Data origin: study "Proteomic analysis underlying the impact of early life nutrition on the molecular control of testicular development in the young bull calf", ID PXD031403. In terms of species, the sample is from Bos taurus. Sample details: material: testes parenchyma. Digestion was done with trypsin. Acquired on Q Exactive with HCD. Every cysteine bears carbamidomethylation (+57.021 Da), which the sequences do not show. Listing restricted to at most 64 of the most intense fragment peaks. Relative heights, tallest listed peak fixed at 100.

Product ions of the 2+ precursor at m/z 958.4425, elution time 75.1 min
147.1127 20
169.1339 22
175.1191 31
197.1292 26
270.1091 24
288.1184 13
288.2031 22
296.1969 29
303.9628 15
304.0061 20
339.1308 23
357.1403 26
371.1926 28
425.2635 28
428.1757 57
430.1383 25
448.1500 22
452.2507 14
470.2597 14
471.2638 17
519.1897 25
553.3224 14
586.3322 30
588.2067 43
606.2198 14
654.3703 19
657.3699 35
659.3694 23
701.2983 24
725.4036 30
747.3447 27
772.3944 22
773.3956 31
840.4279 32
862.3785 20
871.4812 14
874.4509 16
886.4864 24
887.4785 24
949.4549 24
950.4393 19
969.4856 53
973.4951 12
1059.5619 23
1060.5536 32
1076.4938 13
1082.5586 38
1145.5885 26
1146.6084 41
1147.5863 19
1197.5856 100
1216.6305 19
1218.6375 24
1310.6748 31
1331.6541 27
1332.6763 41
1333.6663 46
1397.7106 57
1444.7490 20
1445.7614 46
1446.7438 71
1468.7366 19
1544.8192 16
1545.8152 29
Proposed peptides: {"(+42.01)-ASSCASIDIEDATQHLR": "99%"}
Elemental formula: C77H126N24O31S; Theoretical neutral mass: 1914.8742 Da; Intensity explained: 40%; Cleavages seen: 14 of 16; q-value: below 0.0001; Protein: Enhancer of mRNA-decapping protein 4 (EDC4, E1BJH1); Residues: 2-18; Precursor neutral mass: 1914.870 Da; Residues whose order the peaks leave open: A1-S3
Matched peaks:
175.1191 y1
288.2031 y2
425.2635 y3
553.3224 y4
654.3703 y5
725.4036 y6
840.4279 y7
969.4856 y8
1082.5586 y9
1197.5856 y10
1310.6748 y11
1397.7106 y12
1468.7366 y13
288.1184 b3
448.1500 b4
519.1897 b5
606.2198 b6
270.1091 b3-H2O
430.1383 b4-H2O
588.2067 b6-H2O
701.2983 b7-H2O
862.3785 b16-H2O^2
949.4549 parent-H2O^2
Further peaks fit a co-eluting peptide: SSPVVIDASTAIDAPSNLR [z=2] - b4 371.1926, b5 470.2597, y5 586.3322, y6 657.3699, y7 772.3944